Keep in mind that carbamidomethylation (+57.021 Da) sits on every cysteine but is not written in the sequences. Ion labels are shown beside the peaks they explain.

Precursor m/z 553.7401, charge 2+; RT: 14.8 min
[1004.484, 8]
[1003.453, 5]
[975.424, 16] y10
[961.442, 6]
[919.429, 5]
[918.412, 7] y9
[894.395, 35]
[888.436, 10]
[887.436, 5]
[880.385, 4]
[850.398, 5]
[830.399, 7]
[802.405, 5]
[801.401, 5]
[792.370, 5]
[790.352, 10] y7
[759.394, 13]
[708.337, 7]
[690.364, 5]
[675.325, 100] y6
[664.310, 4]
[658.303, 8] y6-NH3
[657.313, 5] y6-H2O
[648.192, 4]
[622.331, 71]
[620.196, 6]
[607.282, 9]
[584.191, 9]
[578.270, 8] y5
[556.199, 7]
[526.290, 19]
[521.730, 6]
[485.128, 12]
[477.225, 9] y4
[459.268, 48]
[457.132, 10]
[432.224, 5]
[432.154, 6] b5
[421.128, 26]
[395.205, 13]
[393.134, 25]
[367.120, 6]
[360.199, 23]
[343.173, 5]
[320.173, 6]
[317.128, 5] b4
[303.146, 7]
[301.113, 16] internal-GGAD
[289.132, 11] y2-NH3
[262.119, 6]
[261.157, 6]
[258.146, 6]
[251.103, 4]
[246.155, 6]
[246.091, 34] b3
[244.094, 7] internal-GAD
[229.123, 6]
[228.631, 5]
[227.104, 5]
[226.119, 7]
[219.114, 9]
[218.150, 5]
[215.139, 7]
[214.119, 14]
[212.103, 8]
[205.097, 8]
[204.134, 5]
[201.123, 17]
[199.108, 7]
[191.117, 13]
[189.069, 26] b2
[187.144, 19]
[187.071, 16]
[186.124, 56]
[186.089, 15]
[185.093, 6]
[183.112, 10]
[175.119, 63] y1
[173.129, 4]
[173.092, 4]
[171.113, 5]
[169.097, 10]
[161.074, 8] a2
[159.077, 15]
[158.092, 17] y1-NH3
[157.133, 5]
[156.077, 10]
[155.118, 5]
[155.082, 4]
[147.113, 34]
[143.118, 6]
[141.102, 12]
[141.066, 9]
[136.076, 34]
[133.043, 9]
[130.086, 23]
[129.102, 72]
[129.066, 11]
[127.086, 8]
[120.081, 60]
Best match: MGGADPTGNMR, probability 99%
Chemical formula: C42H71N15O16S2 | Theoretical neutral mass: 1105.4645 Da | Mass error: +1.1 ppm | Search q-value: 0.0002 | Measured neutral mass: 1105.466 Da | Residues the ladder does not order: G8-M10

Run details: The peptides result from digestion with trypsin. Acquired on Q Exactive HF with HCD.